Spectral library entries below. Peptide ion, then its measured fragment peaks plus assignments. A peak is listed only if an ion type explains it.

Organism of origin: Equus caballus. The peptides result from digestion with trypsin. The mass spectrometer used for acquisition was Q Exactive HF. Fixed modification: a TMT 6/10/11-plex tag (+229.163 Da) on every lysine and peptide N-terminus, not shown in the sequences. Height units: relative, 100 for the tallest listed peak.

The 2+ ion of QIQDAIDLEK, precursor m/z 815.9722
230.170 100 tag ion
330.233 30 a1
358.228 85 b1
376.275 53 y1
428.213 4 IQDA internal
443.318 15 a2
471.312 31 b2
505.318 22 y2
599.371 19 b3
618.402 53 y3
697.371 4 b4-NH3
714.398 62 b4
733.429 27 y4
785.435 32 b5
806.968 6 prec-H2O++
807.463 13 prec-NH3++
846.512 13 y5
870.523 4 a6
898.519 15 b6
917.550 35 y6
996.516 4 b7-NH3
1013.546 42 b7
1032.578 14 y7
1126.630 9 b8
1142.621 4 y8-H2O
1143.609 6 y8-NH3
1160.635 14 y8
1255.673 11 b9
1273.720 15 y9
Conf.: 99%

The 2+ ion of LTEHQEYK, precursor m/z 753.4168
110.072 14 H immonium
230.170 100 tag ion
266.124 5 HQ internal
315.259 22 a1
343.254 30 b1
376.275 28 y1
444.301 19 b2
467.252 6 y5++
539.338 33 y2
545.349 14 a3
573.344 38 b3
668.381 28 y3
682.407 13 a4
710.402 22 b4
744.414 9 prec-H2O++
779.415 6 y4-NH3
796.439 30 y4
810.466 7 a5
838.461 18 b5
933.498 29 y5
939.508 5 a6
967.503 20 b6
1062.541 8 y6
1130.567 11 b7
1163.588 23 y7
Conf.: 99%

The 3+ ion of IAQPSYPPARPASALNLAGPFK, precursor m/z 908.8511
136.076 7 Y immonium
230.170 100 tag ion
315.259 35 a1
343.254 52 b1
376.276 29 y1
386.297 7 a2
414.291 54 b2
514.355 18 a3
542.350 77 b3
620.397 24 y3
655.874 9 b10++
677.418 41 y4
726.435 13 b5
748.455 23 y5
861.491 11 y15-NH3++
889.498 27 b6
903.185 11 prec-NH3+++
918.538 24 y16++
932.518 11 b16++
975.583 9 y7
989.059 6 b17++
1024.580 7 b18++
1044.086 6 b19-H2O++
1053.090 6 b19++
1083.605 6 b8
1092.112 51 y19++
1156.140 6 y20++
1156.643 10 y20++ 13C
1191.661 21 y21++
1414.825 10 y12
Conf.: 99%

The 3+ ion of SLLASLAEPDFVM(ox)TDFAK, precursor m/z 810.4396
120.081 56 F immonium
185.092 15 PD-CO internal
201.087 13 AE internal
213.087 94 PD internal
230.170 48 tag ion
249.090 11 M(ox)T internal
317.202 15 b1
360.155 52 PDF internal
376.275 83 y1
430.286 31 b2
447.312 67 y2
459.223 10 PDFV internal
543.370 48 b3
594.381 76 y3
614.407 62 b4
683.428 51 b5-H2O
701.439 100 b5
709.407 47 y4
786.528 11 a6
796.513 30 b6-H2O
814.523 52 b6
885.560 72 b7
893.492 51 y6-CH4SO
957.490 18 y6
986.608 9 a8
992.564 16 y7-CH4SO
1014.603 94 b8
1226.683 17 b10
1351.709 10 y10-CH4SO
Conf.: 99%